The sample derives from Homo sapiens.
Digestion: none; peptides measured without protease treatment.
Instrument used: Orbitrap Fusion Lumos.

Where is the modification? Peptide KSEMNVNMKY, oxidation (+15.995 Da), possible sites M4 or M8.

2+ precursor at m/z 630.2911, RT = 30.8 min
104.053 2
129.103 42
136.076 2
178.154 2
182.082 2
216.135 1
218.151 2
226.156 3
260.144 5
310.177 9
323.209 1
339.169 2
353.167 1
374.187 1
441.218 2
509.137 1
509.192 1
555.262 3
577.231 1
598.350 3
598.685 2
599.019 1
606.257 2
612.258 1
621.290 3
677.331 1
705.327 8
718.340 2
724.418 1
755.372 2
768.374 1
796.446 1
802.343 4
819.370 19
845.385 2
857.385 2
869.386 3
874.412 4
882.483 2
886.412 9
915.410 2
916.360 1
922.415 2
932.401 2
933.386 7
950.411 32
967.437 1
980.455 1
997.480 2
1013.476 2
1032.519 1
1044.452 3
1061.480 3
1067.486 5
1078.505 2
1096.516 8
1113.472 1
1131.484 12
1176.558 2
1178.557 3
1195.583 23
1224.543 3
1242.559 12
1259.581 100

The ion evidence from y4 at 555.262, b6 at 705.327 and b7 at 819.370 matches a modified M4 and not a modification on M8. The answer is M4, corresponding to KSEM[Oxidation]NVNMKY.

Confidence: 99%
Peaks accounted for: {"1259.581": "precursor", "950.411": "b8", "819.370": "b7", "1131.484": "y9", "886.412": "b8-CH4SO", "310.177": "y2", "705.327": "b6", "933.386": "b8-NH3", "1067.486": "y9-CH4SO", "802.343": "b7-NH3", "555.262": "y4", "1061.480": "b9-NH3", "1044.452": "y8", "621.290": "precursor-H2O 2+", "606.257": "b5", "922.415": "a8", "755.372": "b7-CH4SO", "136.076": "imm(Y)", "932.401": "b8-H2O", "182.082": "y1", "1078.505": "b9", "441.218": "y3", "915.410": "y7", "104.053": "imm(M)", "374.187": "int NMK", "677.331": "a6", "980.455": "y8-CH4SO", "216.135": "b2", "768.374": "y6", "1113.472": "y9-H2O", "353.167": "b6 2+"}